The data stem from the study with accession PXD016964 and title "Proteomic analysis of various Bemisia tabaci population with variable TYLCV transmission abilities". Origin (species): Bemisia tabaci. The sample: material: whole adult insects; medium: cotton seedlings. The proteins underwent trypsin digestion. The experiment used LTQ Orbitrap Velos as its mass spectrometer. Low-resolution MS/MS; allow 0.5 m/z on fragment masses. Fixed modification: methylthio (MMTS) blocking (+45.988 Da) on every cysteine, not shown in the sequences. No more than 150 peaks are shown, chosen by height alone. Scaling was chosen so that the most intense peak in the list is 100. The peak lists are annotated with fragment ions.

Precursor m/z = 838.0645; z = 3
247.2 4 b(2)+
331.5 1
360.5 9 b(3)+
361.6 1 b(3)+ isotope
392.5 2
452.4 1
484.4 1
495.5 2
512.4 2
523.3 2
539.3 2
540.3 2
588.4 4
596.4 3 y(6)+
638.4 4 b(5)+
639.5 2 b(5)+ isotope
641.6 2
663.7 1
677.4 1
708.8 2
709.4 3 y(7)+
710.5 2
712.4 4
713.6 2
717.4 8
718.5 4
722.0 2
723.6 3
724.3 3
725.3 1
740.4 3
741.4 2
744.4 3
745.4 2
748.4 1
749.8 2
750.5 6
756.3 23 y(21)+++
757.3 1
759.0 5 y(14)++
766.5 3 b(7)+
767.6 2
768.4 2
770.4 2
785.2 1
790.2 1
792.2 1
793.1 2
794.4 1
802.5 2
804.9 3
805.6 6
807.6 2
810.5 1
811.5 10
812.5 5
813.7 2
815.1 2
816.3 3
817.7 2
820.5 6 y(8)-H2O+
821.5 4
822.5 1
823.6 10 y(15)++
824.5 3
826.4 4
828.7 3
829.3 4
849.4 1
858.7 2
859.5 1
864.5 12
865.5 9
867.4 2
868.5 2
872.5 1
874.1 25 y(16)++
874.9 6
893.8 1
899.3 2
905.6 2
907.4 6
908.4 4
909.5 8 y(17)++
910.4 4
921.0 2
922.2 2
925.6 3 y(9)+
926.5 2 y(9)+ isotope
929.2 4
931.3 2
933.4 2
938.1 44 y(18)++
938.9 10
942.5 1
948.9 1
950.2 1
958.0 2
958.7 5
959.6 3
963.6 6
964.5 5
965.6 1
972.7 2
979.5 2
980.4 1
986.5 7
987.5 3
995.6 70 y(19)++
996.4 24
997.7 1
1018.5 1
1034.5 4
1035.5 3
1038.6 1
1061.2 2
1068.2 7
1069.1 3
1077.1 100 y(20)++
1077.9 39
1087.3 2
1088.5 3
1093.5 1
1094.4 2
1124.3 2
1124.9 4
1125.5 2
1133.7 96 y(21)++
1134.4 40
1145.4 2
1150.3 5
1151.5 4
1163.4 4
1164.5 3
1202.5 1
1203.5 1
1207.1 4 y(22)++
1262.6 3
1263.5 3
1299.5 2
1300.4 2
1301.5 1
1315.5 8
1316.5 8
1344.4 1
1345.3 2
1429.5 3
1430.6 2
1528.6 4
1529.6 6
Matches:
#1 VFLYDGATETCDLISELGSPAHK (very high, 99%)
PTMs: only the fixed ones
Chemical formula: C110H170N26O37S2
Theoretical neutral mass: 2511.1662 Da
Precursor error: +2.2 ppm
Share of listed intensity explained: 48%
Cleavages seen: 12 of 22
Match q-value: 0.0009
Protein match: Actin-interacting protein 1 (BEMITA_LOCUS7366, A0A9P0ABW5)
Position in protein: 213-235
Precursor neutral mass: 2511.172 Da